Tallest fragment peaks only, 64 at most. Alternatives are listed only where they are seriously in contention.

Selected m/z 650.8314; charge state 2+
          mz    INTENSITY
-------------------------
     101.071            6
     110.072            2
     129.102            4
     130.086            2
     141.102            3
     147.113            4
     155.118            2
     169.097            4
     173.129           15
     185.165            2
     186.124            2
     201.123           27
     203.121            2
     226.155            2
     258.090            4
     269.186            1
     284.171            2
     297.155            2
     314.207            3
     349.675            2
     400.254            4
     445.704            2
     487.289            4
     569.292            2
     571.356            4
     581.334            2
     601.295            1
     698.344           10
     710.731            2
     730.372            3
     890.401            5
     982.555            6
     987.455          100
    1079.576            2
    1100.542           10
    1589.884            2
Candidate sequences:
1) SIIPC[+57.0215]QDSPGVK (confidence 0.99)
Mods: carbamidomethylation on C5; Chemical formula: C55H93N15O19S; Monoisotopic mass: 1299.6493 Da; Mass error: -0.8 ppm; Share of listed intensity explained: 78%; Cleavages seen: 7 of 11; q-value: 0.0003; Species: Nematostella vectensis; Precursor neutral mass: 1299.648 Da; Residues the ladder does not order: S1-I2, Q6-D7, P9-V11
Peak annotations:
101.07,imm. Q
129.10,y1-H2O
130.09,y1-NH3
147.11,y1
173.13,a2
201.12,b2
258.09,PC[+57.0215] internal
314.21,b3
400.25,y4
445.70,y8^2+
487.29,y5
730.37,y7
890.40,y8
987.46,y9
1100.54,y10

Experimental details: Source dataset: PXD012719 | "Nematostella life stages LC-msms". Sample from Nematostella vectensis. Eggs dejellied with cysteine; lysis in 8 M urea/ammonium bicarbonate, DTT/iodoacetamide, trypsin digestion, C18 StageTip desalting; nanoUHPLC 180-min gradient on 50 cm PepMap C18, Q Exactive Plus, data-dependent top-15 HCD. Protease for the digest: trypsin. Multiply charged fragments may be listed at their singly charged m/z, since the data were charge-deconvoluted.